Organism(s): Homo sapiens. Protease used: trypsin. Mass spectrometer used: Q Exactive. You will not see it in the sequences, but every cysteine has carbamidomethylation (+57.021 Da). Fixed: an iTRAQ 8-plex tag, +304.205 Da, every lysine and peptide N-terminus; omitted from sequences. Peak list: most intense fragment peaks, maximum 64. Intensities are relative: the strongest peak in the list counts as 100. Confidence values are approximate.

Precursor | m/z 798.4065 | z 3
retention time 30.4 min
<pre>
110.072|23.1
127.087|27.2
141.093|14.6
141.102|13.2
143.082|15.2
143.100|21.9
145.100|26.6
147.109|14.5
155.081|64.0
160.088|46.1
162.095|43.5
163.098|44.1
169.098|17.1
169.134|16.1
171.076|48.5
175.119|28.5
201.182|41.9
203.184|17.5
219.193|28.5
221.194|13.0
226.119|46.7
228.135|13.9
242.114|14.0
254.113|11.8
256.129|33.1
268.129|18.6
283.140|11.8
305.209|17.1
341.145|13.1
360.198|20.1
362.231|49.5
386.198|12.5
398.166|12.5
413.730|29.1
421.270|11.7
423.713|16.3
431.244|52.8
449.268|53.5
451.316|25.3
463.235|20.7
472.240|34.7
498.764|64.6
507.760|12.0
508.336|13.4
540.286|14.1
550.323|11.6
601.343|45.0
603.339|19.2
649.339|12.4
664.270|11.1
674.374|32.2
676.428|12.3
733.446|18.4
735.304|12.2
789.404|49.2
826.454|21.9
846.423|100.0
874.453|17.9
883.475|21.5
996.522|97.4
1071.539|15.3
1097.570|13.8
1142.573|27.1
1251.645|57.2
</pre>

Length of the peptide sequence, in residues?
The peptide is 24 residues long.

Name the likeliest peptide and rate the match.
{"GSPGADGPAGAPGTP(ox)GPQGIAGQR": "90%"}

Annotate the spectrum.
127.087: PG-CO internal | 141.102: PA-CO internal | 143.082: P(ox)G-CO internal | 155.081: PG internal | 169.098: PA internal | 171.076: P(ox)G internal | 175.119: y1 | 226.119: PQ internal | 242.114: SPG internal | 256.129: PGT internal | 268.129: P(ox)GP internal | 283.140: GPQ internal | 341.145: PGAD internal | 360.198: y3 | 362.231: b1 | 398.166: PGADG internal | 413.730: y8^2 | 421.270: a2 | 449.268: b2 | 498.764: y10^2 | 540.286: y11-H2O^2 | 601.343: y6 | 603.339: b4 | 674.374: b5 | 789.404: b6 | 826.454: y8 | 846.423: b7 | 883.475: y9 | 996.522: y10 | 1071.539: b10 | 1097.570: y11 | 1142.573: b11 | 1251.645: y13

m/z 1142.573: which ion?
It is b11 at m/z 1142.573: the first 11 residues (GSPGADGPAGA), charge 1+.

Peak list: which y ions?
y1, y3, y6, y8, y9, y10, y11 and y13.